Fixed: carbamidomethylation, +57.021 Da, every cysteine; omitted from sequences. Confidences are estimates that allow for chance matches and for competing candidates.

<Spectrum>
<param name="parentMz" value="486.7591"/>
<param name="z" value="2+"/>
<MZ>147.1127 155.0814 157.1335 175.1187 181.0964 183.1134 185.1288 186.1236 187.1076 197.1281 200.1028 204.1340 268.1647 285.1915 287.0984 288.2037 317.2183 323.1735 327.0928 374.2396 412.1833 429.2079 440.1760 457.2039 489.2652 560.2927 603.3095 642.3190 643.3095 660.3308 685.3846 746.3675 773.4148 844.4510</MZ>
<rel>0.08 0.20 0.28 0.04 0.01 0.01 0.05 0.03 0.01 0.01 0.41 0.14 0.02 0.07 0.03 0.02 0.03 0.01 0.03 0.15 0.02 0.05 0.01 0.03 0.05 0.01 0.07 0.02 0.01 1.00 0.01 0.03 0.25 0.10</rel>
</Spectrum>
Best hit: GAAIGNDGLGK
Certainty: 99%
Also possible: none
Molecular formula: C40H69N13O15; Monoisotopic mass: 971.5036 Da; Protein match: Acetyl-CoA hydrolase (acer-1, Q18599); Precursor neutral mass: 971.504 Da; Order not fixed by the main ion series: G1-A2
Fragment assignments: 660.3308 (y7) | 200.1028 (b3) | 157.1335 (int. AI-CO) | 773.4148 (y8) | 374.2396 (y4) | 204.1340 (y2) | 844.4510 (y9) | 147.1127 (y1) | 603.3095 (y6) | 185.1288 (int. AI) | 489.2652 (y5) | 317.2183 (y3) | 287.0984 (int. GND) | 186.1236 (y2-H2O) | 642.3190 (y7-H2O) | 643.3095 (y7-NH3) | 187.1076 (y2-NH3)

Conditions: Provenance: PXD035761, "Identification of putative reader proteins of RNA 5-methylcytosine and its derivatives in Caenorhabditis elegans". The sample was taken from Caenorhabditis elegans. Sample conditions: material: whole worm lysate, RNA bait pulldown; time: gravid adult; medium: NGM plates with E. coli HB101. Proteins were digested with trypsin. The experiment used Q Exactive as its mass spectrometer. Fragments with a clear isotope pattern were recalculated as singly charged ions.